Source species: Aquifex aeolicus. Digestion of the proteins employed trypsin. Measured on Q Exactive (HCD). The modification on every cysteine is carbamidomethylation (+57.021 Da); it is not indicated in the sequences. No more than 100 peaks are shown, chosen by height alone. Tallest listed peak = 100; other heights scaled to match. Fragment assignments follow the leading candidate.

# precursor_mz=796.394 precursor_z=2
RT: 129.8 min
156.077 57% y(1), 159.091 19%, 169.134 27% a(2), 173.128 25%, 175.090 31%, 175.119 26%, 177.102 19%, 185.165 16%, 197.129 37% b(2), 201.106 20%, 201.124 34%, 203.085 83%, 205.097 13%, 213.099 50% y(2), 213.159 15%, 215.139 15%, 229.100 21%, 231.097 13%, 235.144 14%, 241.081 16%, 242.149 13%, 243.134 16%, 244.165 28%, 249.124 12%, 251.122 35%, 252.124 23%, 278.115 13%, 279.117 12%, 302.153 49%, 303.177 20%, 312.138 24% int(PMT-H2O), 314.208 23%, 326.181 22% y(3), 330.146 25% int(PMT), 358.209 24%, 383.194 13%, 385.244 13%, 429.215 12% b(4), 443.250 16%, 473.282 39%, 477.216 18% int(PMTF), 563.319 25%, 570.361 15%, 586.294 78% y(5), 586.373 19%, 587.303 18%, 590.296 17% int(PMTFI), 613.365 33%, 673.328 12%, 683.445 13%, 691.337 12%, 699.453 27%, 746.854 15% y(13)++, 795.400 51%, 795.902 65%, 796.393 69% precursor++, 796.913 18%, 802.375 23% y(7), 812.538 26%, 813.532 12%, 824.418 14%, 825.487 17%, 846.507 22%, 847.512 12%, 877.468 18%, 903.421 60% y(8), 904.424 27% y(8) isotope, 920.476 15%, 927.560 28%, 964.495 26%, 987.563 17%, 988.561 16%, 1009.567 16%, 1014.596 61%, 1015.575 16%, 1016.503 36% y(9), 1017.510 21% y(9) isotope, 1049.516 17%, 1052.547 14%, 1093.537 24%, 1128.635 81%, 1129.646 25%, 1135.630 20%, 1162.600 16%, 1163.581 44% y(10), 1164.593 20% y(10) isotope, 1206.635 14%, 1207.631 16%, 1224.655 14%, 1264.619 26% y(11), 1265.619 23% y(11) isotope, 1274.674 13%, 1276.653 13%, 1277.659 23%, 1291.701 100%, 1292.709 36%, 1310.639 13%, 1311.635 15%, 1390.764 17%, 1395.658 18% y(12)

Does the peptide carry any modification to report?
No, nothing to report.

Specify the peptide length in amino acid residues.
It contains 14 residues.

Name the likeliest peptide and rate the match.
VPMTFITSEPYLGH - very high, 99%

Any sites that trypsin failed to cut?
There are none.

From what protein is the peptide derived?
Sulfide-quinone reductase (sqr, O67931), residues 180 to 193.

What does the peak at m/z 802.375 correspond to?
m/z 802.375 is y(7): the last 7 residues (SEPYLGH), charge 1+.

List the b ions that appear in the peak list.
b2 and b4.